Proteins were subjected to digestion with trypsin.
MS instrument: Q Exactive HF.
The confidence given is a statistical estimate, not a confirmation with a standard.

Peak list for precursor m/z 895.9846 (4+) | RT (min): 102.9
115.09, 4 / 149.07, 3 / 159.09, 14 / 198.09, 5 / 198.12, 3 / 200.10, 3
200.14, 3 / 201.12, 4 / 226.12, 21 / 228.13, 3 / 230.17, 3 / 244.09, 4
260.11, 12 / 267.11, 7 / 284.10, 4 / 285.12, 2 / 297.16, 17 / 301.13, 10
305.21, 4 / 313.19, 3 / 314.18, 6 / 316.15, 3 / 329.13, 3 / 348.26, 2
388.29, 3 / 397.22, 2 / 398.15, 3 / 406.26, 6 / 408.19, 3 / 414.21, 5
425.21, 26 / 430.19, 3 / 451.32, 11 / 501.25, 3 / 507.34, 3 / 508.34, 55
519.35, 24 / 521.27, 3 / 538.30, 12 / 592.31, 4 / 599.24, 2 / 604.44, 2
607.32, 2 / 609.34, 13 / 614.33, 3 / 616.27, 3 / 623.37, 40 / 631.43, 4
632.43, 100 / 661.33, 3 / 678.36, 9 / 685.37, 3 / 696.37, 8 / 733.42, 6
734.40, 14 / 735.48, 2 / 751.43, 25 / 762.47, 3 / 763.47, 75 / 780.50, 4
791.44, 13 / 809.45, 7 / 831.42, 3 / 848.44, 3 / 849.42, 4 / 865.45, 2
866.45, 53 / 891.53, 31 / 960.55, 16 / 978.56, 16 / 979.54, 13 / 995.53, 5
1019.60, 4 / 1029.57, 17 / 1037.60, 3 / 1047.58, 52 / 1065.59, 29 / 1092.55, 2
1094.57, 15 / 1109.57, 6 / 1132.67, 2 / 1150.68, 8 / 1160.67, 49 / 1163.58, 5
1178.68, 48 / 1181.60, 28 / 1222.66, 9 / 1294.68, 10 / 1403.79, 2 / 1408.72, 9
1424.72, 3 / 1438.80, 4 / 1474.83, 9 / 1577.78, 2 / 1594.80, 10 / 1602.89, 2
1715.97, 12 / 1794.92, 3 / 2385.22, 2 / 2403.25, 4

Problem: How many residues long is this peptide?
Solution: 27 residues.

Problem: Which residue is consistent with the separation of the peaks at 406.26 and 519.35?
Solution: Observed difference: 113.09. Matching residue: leucine or isoleucine (L/I). Residue mass: 113.08.

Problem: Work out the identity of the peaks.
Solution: y1 at 451.32 | y2 at 508.34 | y3 at 623.37 | y4 at 751.43 | y5 at 866.45 | y6 at 979.54 | y7 at 1094.57 | y8 at 1181.60 | y9 at 1294.68 | y10 at 1408.72 | y11 at 1594.80 | y13 at 1794.92 | y19 at 2403.25 | b1 at 406.26 | b2 at 519.35 | b3 at 632.43 | b4 at 763.47 | b5 at 891.53 | b6 at 978.56 | b7 at 1065.59 | b8 at 1178.68 | b10 at 1403.79 | b11 at 1474.83 | b12 at 1602.89 | b13 at 1715.97 | y4-H2O at 733.42 | y4-NH3 at 734.40 | y5-H2O at 848.44 | y5-NH3 at 849.42 | y5-NH3^2 at 425.21 | y8-H2O at 1163.58 | y11-NH3 at 1577.78 | y19-H2O at 2385.22 | b6-H2O at 960.55 | b7-H2O at 1047.58 | b8-H2O at 1160.67 | a3 at 604.44 | a4 at 735.48 | a7 at 1037.60 | a8 at 1150.68 | internal PQ-CO at 198.12 | internal QA at 200.10 | internal NL-CO at 200.14 | internal SL at 201.12 | internal PQ at 226.12 | internal NL at 228.13 | internal DQ at 244.09 | internal MQ at 260.11 | internal PQA at 297.16 | internal WN at 301.13 | internal AQL at 313.19 | internal LSD at 316.15 | internal IWN at 414.21 | internal NLSD at 430.19 | internal SIWN at 501.25 | internal PQAQL at 538.30 | internal PQAQLA at 609.34 | imm(W) at 159.09 | tag ion at 305.21

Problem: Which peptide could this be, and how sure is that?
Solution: [TMTpro]-TILMQSSLPQAQLASIWNLSDIDQDGK[TMTpro] [secure, 99%]

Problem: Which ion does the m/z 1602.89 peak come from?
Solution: Peak m/z 1602.89 -> b12: the first 12 residues (TILMQSSLPQAQ), charge 1+.

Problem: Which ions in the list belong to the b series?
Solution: b1, b2, b3, b4, b5, b6, b7, b8, b10, b11, b12 and b13.

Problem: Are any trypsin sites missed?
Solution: Count: 0.